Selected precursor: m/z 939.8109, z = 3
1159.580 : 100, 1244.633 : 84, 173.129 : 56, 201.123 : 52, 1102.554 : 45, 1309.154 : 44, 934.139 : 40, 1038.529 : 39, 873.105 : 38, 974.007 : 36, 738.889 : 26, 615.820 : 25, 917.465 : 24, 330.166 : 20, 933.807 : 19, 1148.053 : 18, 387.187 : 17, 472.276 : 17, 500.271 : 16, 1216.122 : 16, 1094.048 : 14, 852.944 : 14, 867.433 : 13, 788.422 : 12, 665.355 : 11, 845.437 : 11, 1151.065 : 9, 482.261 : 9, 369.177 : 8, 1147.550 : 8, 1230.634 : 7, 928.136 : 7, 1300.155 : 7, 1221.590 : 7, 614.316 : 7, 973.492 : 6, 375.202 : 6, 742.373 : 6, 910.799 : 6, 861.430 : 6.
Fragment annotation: 173.129: a2+, 201.123: b2+, 330.166: b3+, 369.177: b4-H2O+, 387.187: b4+, 472.276: a5+, 482.261: b5-H2O+, 500.271: b5+, 614.316: b6+, 615.820: y10++, 665.355: y11++, 738.889: y12++, 742.373: b7+, 788.422: y6+, 845.437: y7+, 852.944: y14++, 873.105: y22+++, 910.799: y23+++, 917.465: y15++, 933.807: parent-H2O+++, 934.139: parent-NH3+++, 973.492: y8+, 974.007: y16++, 1038.529: y17++, 1094.048: y18-NH3++, 1151.065: y19-NH3++, 1159.580: y19++, 1216.122: y20++, 1230.634: y10+, 1244.633: y21++, 1300.155: y22-H2O++, 1309.154: y22++
Candidates: {"SLEGLNQELEEVFVKEQGEEELLR": "high"}
Error: +1.0 ppm
Intensity explained: 88%
Stretches of unproven order: E11-V12, K15-E16, E19-R24

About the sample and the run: Conditions of this sample: run type: standard. The technique used to fragment the peptides was HCD. Source: synthetic peptides.